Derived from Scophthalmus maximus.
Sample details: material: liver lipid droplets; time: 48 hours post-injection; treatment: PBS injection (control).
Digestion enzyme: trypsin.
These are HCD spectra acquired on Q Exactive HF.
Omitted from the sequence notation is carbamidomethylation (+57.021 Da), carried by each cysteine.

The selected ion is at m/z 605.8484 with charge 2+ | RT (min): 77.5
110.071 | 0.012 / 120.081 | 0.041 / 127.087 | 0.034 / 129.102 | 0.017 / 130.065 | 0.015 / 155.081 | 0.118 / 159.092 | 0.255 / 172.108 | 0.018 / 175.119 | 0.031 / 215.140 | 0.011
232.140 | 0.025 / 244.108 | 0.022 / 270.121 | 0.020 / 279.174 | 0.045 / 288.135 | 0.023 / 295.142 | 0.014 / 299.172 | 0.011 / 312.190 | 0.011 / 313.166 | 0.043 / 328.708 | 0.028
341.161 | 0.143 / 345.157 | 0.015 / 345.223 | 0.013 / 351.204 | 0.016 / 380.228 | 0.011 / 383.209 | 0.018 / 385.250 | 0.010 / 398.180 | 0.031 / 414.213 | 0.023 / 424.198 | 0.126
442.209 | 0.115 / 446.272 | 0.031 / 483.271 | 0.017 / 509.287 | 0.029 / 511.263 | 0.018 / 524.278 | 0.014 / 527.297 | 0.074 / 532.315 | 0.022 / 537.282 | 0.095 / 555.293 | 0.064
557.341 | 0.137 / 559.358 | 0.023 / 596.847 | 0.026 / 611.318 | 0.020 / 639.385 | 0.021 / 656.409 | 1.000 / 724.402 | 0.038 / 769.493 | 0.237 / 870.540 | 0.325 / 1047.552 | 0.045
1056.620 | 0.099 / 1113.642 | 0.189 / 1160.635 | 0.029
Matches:
1) PGWTLPITIGR (prob. 99%)
Precursor error: -3.9 ppm
Matched intensity: 84%
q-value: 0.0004
Protein: isocitrate dehydrogenase (NADP(+)) (LOC118302645, A0A8D3CNK2)
Organism: Scophthalmus maximus
Observed mass: 1209.682 Da
Residues whose order the peaks leave open: none
Labelled peaks: 127.09 (a2+), 155.08 (b2+), 159.09 (immonium W), 175.12 (y1+), 215.14 (int TL), 232.14 (y2+), 244.11 (int GW), 270.12 (int WT-H2O), 288.14 (int WT), 312.19 (int TLP), 313.17 (a3+), 328.71 (y6++), 341.16 (b3+), 345.16 (int GWT), 345.22 (y3+), 385.25 (y7++), 414.21 (a4+), 424.20 (b4-H2O+), 442.21 (b4+), 446.27 (y4+), 527.30 (a5+), 537.28 (b5-H2O+), 555.29 (b5+), 559.36 (y5+), 596.85 (precursor-H2O++), 639.39 (y6-NH3+), 656.41 (y6+), 769.49 (y7+), 870.54 (y8+), 1056.62 (y9+), 1113.64 (y10+)